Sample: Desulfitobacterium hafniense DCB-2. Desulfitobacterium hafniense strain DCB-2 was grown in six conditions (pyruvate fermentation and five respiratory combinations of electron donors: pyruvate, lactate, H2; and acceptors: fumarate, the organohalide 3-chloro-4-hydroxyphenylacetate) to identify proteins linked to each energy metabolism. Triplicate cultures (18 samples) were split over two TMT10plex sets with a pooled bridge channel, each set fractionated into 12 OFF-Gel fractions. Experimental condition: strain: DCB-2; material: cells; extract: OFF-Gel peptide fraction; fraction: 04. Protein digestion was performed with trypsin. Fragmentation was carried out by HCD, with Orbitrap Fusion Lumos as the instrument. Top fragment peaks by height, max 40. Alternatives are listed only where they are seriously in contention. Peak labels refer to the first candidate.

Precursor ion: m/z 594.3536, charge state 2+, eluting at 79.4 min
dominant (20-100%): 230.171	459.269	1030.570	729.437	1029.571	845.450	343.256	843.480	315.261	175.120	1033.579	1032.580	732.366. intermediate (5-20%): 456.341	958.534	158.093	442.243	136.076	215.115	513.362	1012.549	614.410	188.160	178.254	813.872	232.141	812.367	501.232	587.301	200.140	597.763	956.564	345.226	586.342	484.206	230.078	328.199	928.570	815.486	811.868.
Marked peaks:
175.120  y1
232.141  y2
345.226  y3
459.269  y4
732.366  y7
845.450  y8
343.256  b1
456.341  b2
513.362  b3
614.410  b4
729.437  b5
843.480  b6
956.564  b7
158.093  y1-17
215.115  y2-17
328.199  y3-17
442.243  y4-17
315.261  a1
815.486  a6
928.570  a7
230.078  int(DN)
230.171  tag ion
First choice: [+229.1629]-ILGTDNLGR
Posterior probability: 0.95
Mods: a TMT 6/10/11-plex tag on the N-terminus
Molecular formula: C48[13C]4H91N14[15N]O16
Theoretical neutral mass: 1186.6873 Da
Error: +4.5 ppm
Matched intensity: 67%
Bond coverage: 8 of 8
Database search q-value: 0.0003
Cleavage: one end was not made by the enzyme
Stretches of unproven order: none